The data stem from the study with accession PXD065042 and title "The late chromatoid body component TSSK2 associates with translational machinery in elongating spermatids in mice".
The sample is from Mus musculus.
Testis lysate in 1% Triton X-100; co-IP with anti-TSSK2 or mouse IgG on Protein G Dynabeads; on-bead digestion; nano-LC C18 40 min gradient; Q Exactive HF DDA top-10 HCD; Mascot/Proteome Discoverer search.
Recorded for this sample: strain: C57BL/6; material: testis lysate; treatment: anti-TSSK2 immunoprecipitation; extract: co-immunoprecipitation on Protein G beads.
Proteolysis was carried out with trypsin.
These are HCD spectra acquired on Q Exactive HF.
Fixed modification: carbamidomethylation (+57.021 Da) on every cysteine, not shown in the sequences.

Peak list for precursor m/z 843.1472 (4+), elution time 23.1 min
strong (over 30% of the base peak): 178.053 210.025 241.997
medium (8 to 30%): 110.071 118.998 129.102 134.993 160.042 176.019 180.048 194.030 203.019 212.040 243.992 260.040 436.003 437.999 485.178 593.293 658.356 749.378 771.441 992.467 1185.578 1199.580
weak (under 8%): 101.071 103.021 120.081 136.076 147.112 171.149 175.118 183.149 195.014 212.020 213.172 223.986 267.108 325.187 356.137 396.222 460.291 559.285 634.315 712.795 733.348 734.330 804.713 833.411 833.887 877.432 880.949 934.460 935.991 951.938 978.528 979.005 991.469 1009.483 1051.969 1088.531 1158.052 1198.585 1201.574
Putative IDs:
#1 SDDGSFHIRDSHLFNTGTDFKDGASSDSVVR (confidence 0.60)
Peak labels:
m/z 110.071: imm H
m/z 120.081: imm F
m/z 175.118: y1
m/z 460.291: y4
m/z 634.315: y12++
m/z 733.348: y14-H2O++
m/z 734.330: b13++
m/z 749.378: y7
m/z 877.432: y9
m/z 951.938: y18++
m/z 992.467: y10
m/z 1051.969: b19++